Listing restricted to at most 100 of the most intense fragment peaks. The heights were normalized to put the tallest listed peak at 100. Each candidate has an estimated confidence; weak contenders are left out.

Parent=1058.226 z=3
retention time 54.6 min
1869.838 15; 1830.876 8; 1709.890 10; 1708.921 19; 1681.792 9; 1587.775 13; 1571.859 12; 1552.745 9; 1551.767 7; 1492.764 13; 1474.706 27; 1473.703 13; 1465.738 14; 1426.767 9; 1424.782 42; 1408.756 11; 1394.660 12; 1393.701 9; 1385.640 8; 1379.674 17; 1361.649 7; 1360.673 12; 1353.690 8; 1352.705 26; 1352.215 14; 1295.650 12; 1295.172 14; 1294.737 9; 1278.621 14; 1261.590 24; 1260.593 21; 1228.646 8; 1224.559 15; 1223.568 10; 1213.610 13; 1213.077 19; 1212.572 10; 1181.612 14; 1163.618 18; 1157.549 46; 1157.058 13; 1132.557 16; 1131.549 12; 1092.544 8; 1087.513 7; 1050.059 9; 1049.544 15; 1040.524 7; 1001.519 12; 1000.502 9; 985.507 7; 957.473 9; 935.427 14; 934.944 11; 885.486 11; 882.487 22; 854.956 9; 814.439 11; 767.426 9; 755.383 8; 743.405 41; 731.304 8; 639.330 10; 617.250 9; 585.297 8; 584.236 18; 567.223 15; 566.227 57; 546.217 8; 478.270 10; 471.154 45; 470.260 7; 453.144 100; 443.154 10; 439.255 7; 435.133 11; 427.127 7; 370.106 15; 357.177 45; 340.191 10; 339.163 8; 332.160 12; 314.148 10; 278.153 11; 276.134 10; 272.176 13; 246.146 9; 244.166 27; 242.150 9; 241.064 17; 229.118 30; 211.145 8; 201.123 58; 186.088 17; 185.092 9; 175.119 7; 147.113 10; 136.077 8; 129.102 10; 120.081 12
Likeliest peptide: DLQLDYVDLYLIHFPVSMKPGEELLPK
How sure: fairly high, 90%
Mods: none
Share of listed intensity explained: 27%
Bond coverage: 12 of 26
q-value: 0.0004
Residues the ladder does not order: D1-L2, Y6-V7, D8-I12, P15-V16, S17-K19, P20-L25
Fragment assignments: 147.113 (y1), 244.166 (y2), 882.487 (y8), 1228.646 (y11), 1424.782 (y13), 1571.859 (y14), 1708.921 (y15), 854.956 (y15++), 1163.618 (y20++), 1352.215 (y23++), 1408.756 (y24++), 229.118 (b2), 357.177 (b3), 470.260 (b4), 585.297 (b5), 129.102 (y1-H2O), 767.426 (y7-H2O), 339.163 (b3-H2O), 1278.621 (b22-H2O++), 201.123 (a2), 120.081 (F immonium), 136.077 (Y immonium), 1352.705 (y23++ isotope)

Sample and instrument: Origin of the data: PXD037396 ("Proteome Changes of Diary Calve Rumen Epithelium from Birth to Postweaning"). Sample: Bos taurus. Experimental condition: strain: Holstein; material: rumen epithelium. Peptides were generated by digestion with trypsin. Note that the data were acquired on Q Exactive HF with HCD fragmentation.